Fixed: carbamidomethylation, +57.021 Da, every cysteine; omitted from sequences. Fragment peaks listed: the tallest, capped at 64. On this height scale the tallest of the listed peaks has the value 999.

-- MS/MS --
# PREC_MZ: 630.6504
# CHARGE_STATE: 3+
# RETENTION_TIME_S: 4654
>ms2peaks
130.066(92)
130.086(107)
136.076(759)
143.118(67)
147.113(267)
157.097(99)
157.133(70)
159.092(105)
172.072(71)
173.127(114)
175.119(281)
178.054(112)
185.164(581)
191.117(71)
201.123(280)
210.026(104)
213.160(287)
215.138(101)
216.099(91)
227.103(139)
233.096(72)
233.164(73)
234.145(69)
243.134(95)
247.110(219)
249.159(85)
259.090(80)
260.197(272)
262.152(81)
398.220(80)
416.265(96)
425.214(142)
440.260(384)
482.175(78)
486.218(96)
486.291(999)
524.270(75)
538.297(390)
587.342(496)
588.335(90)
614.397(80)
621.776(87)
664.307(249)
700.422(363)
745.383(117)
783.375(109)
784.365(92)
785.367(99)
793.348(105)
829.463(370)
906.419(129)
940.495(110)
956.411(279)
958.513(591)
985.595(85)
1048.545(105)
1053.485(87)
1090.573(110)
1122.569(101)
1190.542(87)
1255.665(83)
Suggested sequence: VIGNMGQTMEQ[+0.9840]LTPELK (almost certain, 99%)
Mods: deamidation on Q11 | Calculated monoisotopic mass: 1888.9274 Da | Precursor mass error: +1.0 ppm | Share of listed intensity explained: 47% | Bond coverage: 8 of 16 | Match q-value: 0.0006 | Source protein: Apolipoprotein B-100 (APOB, P04114) | Protein positions: 491-507 | Taxon: Homo sapiens | Neutral mass: 1888.929 Da | Residues whose order the peaks leave open: V1-I2, G3-M9, P14-E15
Peaks accounted for: y_1-NH3 (130.086); y_1 (147.113); internal GN (172.072); a_2 (185.164); b_2 (213.160); internal LT (215.138); internal PE (227.103); internal TM (233.096); internal Q[+0.9840]L (243.134); internal EQ[+0.9840] (259.090); y_2 (260.197); y_4 (486.291); y_5 (587.342); y_6 (700.422); b_8-H2O (783.375); b_8-NH3 (784.365); y_7 (829.463); y_8-H2O (940.495); y_8 (958.513); b_11 (1190.542)

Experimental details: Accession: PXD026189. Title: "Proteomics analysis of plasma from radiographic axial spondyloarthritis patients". This one is from Homo sapiens. Recorded for this sample: material: depleted plasma; time: baseline; treatment: none (pre-treatment); clinical group: axial spondyloarthritis, responder. The enzyme used for digestion was trypsin. The mass spectrometer was Q Exactive HF.